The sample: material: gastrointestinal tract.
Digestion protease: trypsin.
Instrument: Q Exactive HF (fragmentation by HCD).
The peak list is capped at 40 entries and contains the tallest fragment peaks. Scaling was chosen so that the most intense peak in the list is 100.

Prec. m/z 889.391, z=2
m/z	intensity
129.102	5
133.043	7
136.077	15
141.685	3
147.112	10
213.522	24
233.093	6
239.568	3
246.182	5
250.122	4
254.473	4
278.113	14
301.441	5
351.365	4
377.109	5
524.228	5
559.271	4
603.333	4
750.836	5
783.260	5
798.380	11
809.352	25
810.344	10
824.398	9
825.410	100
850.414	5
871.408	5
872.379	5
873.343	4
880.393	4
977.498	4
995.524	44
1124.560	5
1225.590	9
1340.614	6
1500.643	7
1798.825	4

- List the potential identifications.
  1. YNC[+57.0215]DTEPASHEDLVK [99%]

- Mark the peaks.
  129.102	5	y1-H2O
133.043	7	C(cam) immonium
136.077	15	Y immonium
141.685	3	none
147.112	10	y1
213.522	24	none
233.093	6	none
239.568	3	none
246.182	5	y2
250.122	4	a2
254.473	4	none
278.113	14	b2
301.441	5	none
351.365	4	none
377.109	5	int. C[+57.0215]DT
524.228	5	none
559.271	4	none
603.333	4	y5
750.836	5	y13²⁺
783.260	5	b6
798.380	11	none
809.352	25	none
810.344	10	none
824.398	9	none
825.410	100	none
850.414	5	none
871.408	5	none
872.379	5	none
873.343	4	none
880.393	4	prec-H2O²⁺
977.498	4	y9-H2O
995.524	44	y9
1124.560	5	y10
1225.590	9	y11
1340.614	6	y12
1500.643	7	y13
1798.825	4	none